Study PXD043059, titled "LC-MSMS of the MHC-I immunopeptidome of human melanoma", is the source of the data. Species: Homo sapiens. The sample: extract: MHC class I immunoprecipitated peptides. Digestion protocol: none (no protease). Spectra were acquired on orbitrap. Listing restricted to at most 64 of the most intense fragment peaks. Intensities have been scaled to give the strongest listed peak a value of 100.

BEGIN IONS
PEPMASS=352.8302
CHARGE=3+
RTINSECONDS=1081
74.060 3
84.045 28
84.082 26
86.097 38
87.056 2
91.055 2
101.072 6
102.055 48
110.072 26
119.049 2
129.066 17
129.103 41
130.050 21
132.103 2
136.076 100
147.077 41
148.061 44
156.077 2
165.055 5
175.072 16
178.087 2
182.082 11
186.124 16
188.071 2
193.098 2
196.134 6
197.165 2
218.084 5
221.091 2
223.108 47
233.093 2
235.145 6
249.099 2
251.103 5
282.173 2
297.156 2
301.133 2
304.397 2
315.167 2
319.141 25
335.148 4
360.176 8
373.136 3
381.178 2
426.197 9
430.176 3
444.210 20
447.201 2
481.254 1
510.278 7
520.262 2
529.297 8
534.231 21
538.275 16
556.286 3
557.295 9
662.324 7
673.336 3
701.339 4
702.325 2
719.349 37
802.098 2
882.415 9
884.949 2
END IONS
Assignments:
- y1, 182.082
- y2, 319.141
- y3, 447.201
- y4, 534.231
- y5, 662.324
- y6, 719.349
- y6 2+, 360.176
- y7, 882.415
- b2, 175.072
- y2-H2O, 301.133
- y3-NH3, 430.176
- y6-H2O, 701.339
- y6-NH3, 702.325
- a2, 147.077
- internal-KSQH, 481.254
- imm. Q-NH3, 84.045
- imm. K-NH3, 84.082
- imm. Q, 101.072
- imm. H, 110.072
- imm. Y, 136.076
Assignment: SSYGKSQHY (0.99)
Modifications: none; Theoretical neutral mass: 1055.4672 Da; Mass error: +1.5 ppm; Intensity explained: 47%; Backbone bonds with an ion: 7 of 8; Residues the ladder does not order: none